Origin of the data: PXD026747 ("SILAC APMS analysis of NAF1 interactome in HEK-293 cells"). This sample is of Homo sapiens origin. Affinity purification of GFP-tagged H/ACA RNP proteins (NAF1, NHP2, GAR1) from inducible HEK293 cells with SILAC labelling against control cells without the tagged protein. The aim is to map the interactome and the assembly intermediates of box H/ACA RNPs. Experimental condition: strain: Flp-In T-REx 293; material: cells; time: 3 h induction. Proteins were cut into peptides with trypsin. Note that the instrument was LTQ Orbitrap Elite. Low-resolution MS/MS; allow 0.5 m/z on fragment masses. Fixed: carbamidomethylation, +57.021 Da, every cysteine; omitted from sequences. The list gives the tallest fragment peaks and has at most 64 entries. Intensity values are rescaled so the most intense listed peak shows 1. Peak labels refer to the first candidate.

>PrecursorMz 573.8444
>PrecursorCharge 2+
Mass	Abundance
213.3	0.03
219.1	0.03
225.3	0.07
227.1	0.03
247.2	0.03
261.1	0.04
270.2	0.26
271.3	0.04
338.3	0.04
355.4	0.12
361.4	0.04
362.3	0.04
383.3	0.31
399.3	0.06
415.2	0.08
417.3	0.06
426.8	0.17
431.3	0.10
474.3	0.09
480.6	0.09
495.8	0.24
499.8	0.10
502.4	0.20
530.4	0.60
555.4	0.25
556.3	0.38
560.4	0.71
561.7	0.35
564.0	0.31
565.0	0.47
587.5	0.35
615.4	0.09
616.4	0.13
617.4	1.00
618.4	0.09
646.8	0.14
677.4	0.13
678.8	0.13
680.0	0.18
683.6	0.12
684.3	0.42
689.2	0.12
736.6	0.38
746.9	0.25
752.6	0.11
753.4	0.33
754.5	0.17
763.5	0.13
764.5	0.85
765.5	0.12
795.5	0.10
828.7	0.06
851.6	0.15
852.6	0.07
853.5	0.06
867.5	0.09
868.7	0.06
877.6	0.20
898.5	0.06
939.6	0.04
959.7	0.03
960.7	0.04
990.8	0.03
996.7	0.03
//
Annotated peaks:
560.4: y6
617.4: y7 +G
764.5: y8 +F
877.6: y9 +L
990.8: y10 +L
495.8: y10++
270.2: b3 +GVL
383.3: b4 +L
530.4: b5 +F
587.5: b6 +G
939.6: b10
996.7: b11 +G
763.5: b8-H2O
355.4: a4
502.4: a5
565.0: prec-H2O++
618.4: y7 13C
765.5: y8 13C
First choice: GVLLFGPPGTGK(+4)
Estimated probability: 99%
Modified residues: a SILAC label on K12
Monoisotopic mass: 1145.6747 Da
Precursor mass error: -0.4 ppm
Intensity explained: 50%
Backbone bonds with an ion: 7 of 11
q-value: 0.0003
Observed mass: 1145.674 Da
Order not shown by the fragments: G1-V2, P7-T10